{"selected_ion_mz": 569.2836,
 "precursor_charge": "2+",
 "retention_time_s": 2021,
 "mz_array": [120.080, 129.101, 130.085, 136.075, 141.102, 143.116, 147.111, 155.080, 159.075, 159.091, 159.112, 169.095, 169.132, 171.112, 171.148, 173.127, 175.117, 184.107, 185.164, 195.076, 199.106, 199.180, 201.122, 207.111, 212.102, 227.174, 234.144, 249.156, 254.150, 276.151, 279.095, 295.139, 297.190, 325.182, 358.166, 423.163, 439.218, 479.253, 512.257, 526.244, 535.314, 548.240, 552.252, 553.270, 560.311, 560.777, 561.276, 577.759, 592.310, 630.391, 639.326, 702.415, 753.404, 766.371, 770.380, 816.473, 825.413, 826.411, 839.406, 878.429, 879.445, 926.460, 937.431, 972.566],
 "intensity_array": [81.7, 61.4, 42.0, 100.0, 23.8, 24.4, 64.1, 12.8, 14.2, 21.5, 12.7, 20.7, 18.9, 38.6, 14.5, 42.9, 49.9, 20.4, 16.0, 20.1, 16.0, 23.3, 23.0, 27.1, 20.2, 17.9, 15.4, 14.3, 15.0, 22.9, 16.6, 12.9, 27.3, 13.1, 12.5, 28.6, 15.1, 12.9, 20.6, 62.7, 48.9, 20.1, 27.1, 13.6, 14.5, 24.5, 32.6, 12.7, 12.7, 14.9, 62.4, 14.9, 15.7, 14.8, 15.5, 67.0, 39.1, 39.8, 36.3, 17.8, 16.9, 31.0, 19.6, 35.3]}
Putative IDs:
1) NPTWLSYEK (0.99)
Modified residues: none; Mass error: +2.1 ppm; Bonds covered: 8 of 8; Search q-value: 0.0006
Identified fragments: y1 = 147.111, y2 = 276.151, y3 = 439.218, y4 = 526.244, y5 = 639.326, y6 = 825.413, y7 = 926.460, y8 2+ = 512.257, b2 = 212.102, y1-H2O = 129.101, y1-NH3 = 130.085, b2-NH3 = 195.076, b3-H2O = 295.139, a2 = 184.107, p-NH3 2+ = 560.777, immonium Y = 136.075, immonium W = 159.091, p-NH3 2+ iso1 = 561.276, y6 iso1 = 826.411

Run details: Peptides were produced with trypsin as the protease. Recorded with HCD fragmentation (instrument: Orbitrap Exploris 480).